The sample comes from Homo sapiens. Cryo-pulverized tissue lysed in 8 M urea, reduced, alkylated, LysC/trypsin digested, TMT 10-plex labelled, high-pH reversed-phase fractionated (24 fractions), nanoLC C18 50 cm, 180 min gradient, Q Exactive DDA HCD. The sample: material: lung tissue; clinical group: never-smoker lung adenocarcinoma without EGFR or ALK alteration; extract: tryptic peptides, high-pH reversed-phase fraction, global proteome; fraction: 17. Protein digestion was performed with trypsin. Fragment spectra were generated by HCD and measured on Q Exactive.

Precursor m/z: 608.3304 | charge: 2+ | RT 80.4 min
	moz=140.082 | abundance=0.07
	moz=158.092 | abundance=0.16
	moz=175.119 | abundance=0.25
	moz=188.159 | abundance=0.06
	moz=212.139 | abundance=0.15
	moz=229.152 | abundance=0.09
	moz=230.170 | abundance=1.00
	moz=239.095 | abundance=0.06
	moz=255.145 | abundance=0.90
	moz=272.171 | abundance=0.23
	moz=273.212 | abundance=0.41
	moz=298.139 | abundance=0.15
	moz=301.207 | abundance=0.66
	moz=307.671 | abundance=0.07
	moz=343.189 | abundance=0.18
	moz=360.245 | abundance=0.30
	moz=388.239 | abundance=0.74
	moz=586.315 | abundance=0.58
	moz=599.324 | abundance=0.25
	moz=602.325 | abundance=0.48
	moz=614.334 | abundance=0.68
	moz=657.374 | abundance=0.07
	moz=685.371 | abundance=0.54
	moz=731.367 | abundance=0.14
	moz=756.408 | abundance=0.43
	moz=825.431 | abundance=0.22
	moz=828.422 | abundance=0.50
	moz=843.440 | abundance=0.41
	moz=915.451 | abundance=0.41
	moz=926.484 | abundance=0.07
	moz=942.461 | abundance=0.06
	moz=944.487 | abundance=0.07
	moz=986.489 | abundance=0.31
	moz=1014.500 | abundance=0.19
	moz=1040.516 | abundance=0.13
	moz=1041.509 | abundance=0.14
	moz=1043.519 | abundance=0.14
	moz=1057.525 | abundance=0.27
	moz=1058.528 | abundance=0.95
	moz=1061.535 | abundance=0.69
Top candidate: [+229.1629]-ASPEAASTPR (0.99)
Monoisotopic mass: 1214.6458 Da | Matched intensity: 69% | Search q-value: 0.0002 | Neutral mass: 1214.646 Da
Identified fragments: 158.09 -> y1-NH3, 175.12 -> y1, 230.17 -> tag ion, 255.15 -> y2-NH3, 272.17 -> y2, 273.21 -> a1, 298.14 -> internal-PEA, 301.21 -> b1, 360.25 -> a2, 388.24 -> b2, 599.32 -> p-H2O++, 602.33 -> y6, 614.33 -> b4, 657.37 -> a5, 685.37 -> b5, 731.37 -> y7, 756.41 -> b6, 825.43 -> b7-H2O, 828.42 -> y8, 843.44 -> b7, 915.45 -> y9, 926.48 -> b8-H2O, 944.49 -> b8